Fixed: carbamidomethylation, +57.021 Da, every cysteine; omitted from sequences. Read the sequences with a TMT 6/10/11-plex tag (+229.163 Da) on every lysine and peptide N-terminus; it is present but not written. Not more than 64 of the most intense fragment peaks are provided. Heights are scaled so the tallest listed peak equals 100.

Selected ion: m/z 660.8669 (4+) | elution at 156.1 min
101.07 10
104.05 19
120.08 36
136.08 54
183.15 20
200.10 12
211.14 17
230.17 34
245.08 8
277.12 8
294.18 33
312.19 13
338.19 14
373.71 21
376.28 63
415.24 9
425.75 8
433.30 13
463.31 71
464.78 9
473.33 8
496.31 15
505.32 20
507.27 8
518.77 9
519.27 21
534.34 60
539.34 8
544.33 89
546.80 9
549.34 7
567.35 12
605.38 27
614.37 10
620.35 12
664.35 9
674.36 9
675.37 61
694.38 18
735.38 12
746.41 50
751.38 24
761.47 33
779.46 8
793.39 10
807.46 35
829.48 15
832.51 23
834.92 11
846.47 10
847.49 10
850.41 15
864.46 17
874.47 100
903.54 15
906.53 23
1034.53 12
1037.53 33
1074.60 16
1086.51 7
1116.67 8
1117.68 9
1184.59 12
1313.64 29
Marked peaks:
376.28  y1 +K
463.31  y2 +S
534.34  y3 +A
605.38  y4 +A
761.47  y6 +VG
832.51  y7 +A
903.54  y8 +A
1117.68  y10 +TL
544.33  b3 +VSQ
675.37  b4 +M
746.41  b5 +A
874.47  b6 +Q
1037.53  b7 +Y
1184.59  b8 +F
1313.64  b9 +E
846.47  a6
183.15  internal PL-CO
200.10  internal AQ
211.14  internal PL
277.12  internal FE
294.18  internal PLT-H2O
312.19  internal PLT
496.31  internal PLTLA
567.35  internal PLTLAA
101.07  immonium Q
104.05  immonium M
120.08  immonium F
136.08  immonium Y
230.17  intact tag
Putative peptide: VSQMAQYFEPLTLAAVGAASK
Confidence: high
Chemical formula: C114[13C]8H196N26[15N]2O34S | Calculated mass: 2639.4399 Da | Explained intensity: 68% | Observed mass: 2639.438 Da

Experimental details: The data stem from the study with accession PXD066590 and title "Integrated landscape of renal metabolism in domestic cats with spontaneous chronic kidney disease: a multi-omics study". In terms of species, the sample is from Felis catus. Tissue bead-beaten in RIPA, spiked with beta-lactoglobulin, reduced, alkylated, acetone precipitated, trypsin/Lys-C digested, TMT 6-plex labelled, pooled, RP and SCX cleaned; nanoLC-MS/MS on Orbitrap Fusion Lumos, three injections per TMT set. Experimental condition: material: kidney medulla. Digestion protease: trypsin. Measured on Orbitrap Fusion Lumos.